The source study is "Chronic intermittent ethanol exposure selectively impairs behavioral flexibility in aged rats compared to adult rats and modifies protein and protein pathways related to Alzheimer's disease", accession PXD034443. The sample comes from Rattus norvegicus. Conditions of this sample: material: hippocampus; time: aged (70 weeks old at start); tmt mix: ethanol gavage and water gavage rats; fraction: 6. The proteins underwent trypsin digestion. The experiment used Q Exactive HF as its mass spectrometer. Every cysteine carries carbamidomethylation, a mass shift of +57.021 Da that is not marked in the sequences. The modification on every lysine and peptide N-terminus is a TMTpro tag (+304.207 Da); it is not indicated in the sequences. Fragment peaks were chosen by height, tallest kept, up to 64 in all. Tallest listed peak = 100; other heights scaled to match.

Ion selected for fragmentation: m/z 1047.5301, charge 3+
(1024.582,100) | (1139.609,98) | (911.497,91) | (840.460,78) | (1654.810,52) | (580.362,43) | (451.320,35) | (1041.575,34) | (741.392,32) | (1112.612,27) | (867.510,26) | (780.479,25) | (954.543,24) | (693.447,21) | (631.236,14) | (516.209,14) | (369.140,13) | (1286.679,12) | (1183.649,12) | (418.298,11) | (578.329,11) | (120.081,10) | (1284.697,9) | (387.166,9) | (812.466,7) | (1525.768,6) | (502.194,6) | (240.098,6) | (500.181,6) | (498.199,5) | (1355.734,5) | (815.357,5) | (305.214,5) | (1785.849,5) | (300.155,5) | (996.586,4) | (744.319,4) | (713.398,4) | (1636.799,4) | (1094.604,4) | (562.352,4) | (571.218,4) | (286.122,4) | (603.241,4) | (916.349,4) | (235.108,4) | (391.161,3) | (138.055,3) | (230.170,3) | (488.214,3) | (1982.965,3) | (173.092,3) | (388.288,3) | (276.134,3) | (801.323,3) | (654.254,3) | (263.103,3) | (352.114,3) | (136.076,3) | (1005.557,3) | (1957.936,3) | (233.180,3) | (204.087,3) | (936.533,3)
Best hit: LCYVALDFE(-18.01)QEMATAASSSSLEK
Confidence in the match: leaning
Close rivals: LCYVALDFEQE(-18.01)MATAASSSSLEK [doubtful]
Localization is not certain.
Observed mass: 3139.568 Da
Ions assigned (top candidate):
(1024.582,100) "b6+" | (1139.609,98) "b7+" | (911.497,91) "b5+" | (840.460,78) "b4+" | (1654.810,52) "b11+" | (580.362,43) "y2+" | (451.320,35) "y1+" | (1041.575,34) "y7+" | (741.392,32) "b3+" | (1112.612,27) "y8+" | (867.510,26) "y5+" | (780.479,25) "y4+" | (954.543,24) "y6+" | (693.447,21) "y3+" | (631.236,14) "unassigned" | (516.209,14) "internal-FE(-18.01)QE" | (369.140,13) "internal-E(-18.01)QE" | (1286.679,12) "b8+" | (1183.649,12) "y9+" | (418.298,11) "b1+" | (578.329,11) "b2+" | (120.081,10) "Imm-F" | (1284.697,9) "y10+" | (387.166,9) "internal-FE(-18.01)Q" | (812.466,7) "a4+" | (1525.768,6) "b10+" | (502.194,6) "internal-DFE(-18.01)Q" | (240.098,6) "internal-E(-18.01)Q" | (500.181,6) "internal-E(-18.01)QEM" | (498.199,5) "unassigned" | (1355.734,5) "y11+" | (815.357,5) "unassigned" | (305.214,5) "tag ion" | (1785.849,5) "b12+" | (300.155,5) "internal-ALD" | (996.586,4) "a6+" | (744.319,4) "unassigned" | (713.398,4) "a3+" | (1636.799,4) "b11-H2O+" | (1094.604,4) "y8-H2O+" | (562.352,4) "y2-H2O+" | (571.218,4) "unassigned" | (286.122,4) "unassigned" | (603.241,4) "unassigned" | (916.349,4) "unassigned" | (235.108,4) "internal-DF-CO" | (391.161,3) "unassigned" | (138.055,3) "unassigned" | (230.170,3) "unassigned" | (488.214,3) "unassigned" | (1982.965,3) "unassigned" | (173.092,3) "internal-AT" | (388.288,3) "unassigned" | (276.134,3) "unassigned" | (801.323,3) "unassigned" | (654.254,3) "unassigned" | (263.103,3) "internal-DF" | (352.114,3) "unassigned" | (136.076,3) "Imm-Y" | (1005.557,3) "unassigned" | (1957.936,3) "b14+" | (233.180,3) "unassigned" | (204.087,3) "unassigned" | (936.533,3) "y6-H2O+"